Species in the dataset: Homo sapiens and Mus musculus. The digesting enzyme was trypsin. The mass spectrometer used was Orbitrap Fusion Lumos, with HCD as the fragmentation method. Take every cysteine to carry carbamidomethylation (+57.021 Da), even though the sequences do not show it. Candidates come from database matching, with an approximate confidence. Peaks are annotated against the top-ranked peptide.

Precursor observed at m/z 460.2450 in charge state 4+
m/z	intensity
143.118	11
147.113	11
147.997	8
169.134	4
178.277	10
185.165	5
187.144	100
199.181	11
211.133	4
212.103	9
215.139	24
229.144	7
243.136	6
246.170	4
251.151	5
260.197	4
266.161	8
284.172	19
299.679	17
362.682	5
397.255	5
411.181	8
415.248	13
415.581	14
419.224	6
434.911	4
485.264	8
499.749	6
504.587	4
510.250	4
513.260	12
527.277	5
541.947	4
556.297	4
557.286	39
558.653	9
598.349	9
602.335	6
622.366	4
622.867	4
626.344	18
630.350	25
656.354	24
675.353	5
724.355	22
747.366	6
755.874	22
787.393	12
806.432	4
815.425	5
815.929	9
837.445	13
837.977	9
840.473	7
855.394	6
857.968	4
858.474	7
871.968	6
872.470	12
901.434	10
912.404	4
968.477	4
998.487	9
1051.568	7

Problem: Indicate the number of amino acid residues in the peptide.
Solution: Its length is 15 residues.

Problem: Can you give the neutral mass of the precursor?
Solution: The value is 1836.951 Da, the product of (m/z − 1.00728) and 4.

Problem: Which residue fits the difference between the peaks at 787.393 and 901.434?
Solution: Spacing 114.041 -> asparagine (N), residue mass 114.043.

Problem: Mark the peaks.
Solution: 147.113 (y(1)+ +K); 284.172 (y(2)+ +H); 397.255 (y(3)+ +L); 557.286 (y(4)+ +C); 656.354 (y(5)+ +V); 787.393 (y(6)+ +M); 901.434 (y(7)+ +N); 998.487 (y(8)+ +P); 499.749 (y(8)++); 755.874 (y(12)++); 541.947 (y(13)+++ +I); 215.139 (b(2)+ +TI); 840.473 (b(7)+); 1051.568 (b(9)+ +PN); 266.161 (y(2)-H2O+); 747.366 (y(12)-NH3++); 187.144 (a(2)+); 212.103 (internal PN); 251.151 (internal LH); 411.181 (internal CLH); 510.250 (internal VCLH); 513.260 (internal PRCV); 527.277 (internal IPRC); 724.355 (internal PRCVPN)

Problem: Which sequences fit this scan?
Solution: TIIPRCVPNMVCLHK
Assignment confidence: high

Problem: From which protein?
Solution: Ribosomal protein S6 kinase delta-1 (RPS6KC1, Q96S38, Homo sapiens), residues 378 to 392.

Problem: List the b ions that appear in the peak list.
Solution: b2, b7 and b9.

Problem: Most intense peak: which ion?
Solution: The ion observed at m/z 187.144 is a(2)+. It represents the first 2 residues (TI), charge 1+, minus CO.